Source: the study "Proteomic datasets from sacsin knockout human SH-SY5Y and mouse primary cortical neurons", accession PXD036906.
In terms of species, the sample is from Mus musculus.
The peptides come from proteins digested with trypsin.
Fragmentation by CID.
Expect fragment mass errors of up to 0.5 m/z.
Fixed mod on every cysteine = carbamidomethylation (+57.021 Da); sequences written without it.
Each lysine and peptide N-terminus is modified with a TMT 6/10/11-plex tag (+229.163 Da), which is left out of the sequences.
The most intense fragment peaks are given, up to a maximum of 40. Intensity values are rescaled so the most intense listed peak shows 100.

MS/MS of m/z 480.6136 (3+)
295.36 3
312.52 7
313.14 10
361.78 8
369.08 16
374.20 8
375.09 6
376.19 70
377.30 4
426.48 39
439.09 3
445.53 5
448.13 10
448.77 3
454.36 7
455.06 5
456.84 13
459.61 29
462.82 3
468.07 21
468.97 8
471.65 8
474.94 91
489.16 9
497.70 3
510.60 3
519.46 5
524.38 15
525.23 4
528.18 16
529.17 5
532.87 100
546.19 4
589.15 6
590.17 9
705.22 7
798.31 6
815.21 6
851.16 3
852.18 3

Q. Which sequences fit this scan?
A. GSPGPPENVK, very strong, 99%

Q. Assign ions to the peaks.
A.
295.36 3 unassigned
312.52 7 unassigned
313.14 10 b5 2+
361.78 8 b6 2+
369.08 16 unassigned
374.20 8 b2
375.09 6 unassigned
376.19 70 y1
377.30 4 y1 isotope
426.48 39 b7 2+
439.09 3 unassigned
445.53 5 unassigned
448.13 10 y6-NH3 2+ or y6-H2O 2+
448.77 3 unassigned
454.36 7 unassigned
455.06 5 unassigned
456.84 13 y6 2+
459.61 29 unassigned
462.82 3 unassigned
468.07 21 unassigned
468.97 8 unassigned
471.65 8 unassigned
474.94 91 unassigned
489.16 9 unassigned
497.70 3 unassigned
510.60 3 unassigned
519.46 5 unassigned
524.38 15 unassigned
525.23 4 unassigned
528.18 16 b4
529.17 5 b4 isotope
532.87 100 b9 2+
546.19 4 unassigned
589.15 6 y3
590.17 9 unassigned
705.22 7 unassigned
798.31 6 unassigned
815.21 6 unassigned
851.16 3 unassigned
852.18 3 unassigned

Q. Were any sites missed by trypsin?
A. Zero.

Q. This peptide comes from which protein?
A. Contactin-3 (Cntn3, Q07409), residues 596 to 605.

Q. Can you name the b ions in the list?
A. b2, b4, b5, b6, b7 and b9.

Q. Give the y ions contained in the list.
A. y1, y3 and y6.